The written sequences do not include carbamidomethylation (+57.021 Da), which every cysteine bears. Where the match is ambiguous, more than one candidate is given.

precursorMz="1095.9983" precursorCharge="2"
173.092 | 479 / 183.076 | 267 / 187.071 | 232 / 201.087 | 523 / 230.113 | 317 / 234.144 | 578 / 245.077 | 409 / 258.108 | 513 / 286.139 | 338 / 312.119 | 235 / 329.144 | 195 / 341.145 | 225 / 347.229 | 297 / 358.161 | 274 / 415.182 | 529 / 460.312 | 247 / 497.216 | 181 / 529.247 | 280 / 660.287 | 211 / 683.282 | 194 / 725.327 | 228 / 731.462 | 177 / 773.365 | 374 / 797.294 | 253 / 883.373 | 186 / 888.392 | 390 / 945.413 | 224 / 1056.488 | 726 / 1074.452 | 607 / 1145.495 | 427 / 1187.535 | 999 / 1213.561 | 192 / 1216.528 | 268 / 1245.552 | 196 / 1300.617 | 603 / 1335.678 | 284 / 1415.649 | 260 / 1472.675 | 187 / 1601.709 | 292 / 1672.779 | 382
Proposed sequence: GIDEIYVEHMLDGEAAAEGAT 90%
Monoisotopic mass: 2189.9787 Da
Precursor error: +1.5 ppm
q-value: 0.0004
Measured neutral mass: 2189.982 Da
Specificity: one end was not made by the enzyme
Fragment ions: {"173.092": "y2-H2O", "230.113": "y3-H2O", "258.108": "int(GEA)", "286.139": "b3", "329.144": "int(GEAA)", "358.161": "int(IDE)", "415.182": "b4", "497.216": "int(VEHM)", "1056.488": "b9", "1187.535": "b10", "1300.617": "b11", "1415.649": "b12", "1472.675": "b13", "1601.709": "b14"}

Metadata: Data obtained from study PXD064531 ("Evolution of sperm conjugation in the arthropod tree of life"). The enzyme used for digestion was trypsin. Data were collected on Orbitrap Fusion Lumos.